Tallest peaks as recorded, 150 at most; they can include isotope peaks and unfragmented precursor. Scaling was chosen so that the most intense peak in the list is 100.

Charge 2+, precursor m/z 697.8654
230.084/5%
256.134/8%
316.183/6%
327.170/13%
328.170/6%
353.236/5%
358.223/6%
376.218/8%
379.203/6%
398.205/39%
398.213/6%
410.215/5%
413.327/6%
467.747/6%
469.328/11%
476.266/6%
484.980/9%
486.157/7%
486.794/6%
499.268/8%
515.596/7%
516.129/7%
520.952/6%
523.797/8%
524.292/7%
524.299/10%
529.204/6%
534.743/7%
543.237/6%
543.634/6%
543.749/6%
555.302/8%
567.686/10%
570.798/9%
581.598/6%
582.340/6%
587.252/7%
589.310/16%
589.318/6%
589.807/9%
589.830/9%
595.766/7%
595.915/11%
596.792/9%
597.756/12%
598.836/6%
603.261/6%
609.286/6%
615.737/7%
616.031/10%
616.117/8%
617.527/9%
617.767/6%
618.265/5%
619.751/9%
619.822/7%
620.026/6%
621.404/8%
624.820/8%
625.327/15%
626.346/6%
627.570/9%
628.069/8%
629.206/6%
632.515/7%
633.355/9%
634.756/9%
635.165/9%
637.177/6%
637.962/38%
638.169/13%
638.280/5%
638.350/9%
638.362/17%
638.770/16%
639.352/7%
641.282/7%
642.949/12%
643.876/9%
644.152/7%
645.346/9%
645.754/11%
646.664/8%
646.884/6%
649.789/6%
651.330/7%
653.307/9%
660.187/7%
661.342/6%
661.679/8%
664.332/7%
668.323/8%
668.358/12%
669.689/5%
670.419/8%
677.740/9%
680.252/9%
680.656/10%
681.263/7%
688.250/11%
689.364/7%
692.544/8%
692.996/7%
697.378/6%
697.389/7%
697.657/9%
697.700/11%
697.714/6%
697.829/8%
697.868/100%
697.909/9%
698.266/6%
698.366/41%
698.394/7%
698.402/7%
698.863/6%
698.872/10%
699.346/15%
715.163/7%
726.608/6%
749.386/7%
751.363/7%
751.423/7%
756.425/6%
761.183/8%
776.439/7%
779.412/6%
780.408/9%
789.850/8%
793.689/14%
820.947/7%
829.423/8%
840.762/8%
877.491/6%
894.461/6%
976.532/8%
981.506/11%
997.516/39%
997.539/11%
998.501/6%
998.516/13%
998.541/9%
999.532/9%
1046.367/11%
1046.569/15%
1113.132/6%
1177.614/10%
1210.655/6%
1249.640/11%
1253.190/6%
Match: SPAAAPRQPGLMAQ [near certain]
Modified residues: none
Precursor mass error: +1.9 ppm
Intensity explained: 27%
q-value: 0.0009
Marked peaks: 256.13 b3, 327.17 b4, 328.17 b4 isotope, 398.21 b5, 499.27 y9 2+, 523.80 b11 2+, 524.30 b11 2+ isotope, 589.31 b12 2+, 589.81 b12 2+ isotope, 624.82 b13 2+, 633.36 b7-H2O, 689.36 prec-NH3 2+, 697.87 prec 2+, 698.37 prec 2+ isotope, 698.86 prec 2+ 2nd isotope, 751.42 a8, 779.41 b8, 997.52 y9, 998.52 y9 isotope, 1046.57 b11, 1177.61 b12, 1210.66 y12

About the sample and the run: Sample: Mus musculus. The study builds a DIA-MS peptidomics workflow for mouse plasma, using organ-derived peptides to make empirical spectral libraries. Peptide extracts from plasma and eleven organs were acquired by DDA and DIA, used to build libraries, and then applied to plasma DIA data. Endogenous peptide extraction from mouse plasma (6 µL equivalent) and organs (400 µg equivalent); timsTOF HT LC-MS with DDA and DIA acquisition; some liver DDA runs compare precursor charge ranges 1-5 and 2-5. Recorded for this sample: material: liver; extract: endogenous peptide extract. Enzyme field: none; sample not digested. Instrument | timsTOF HT.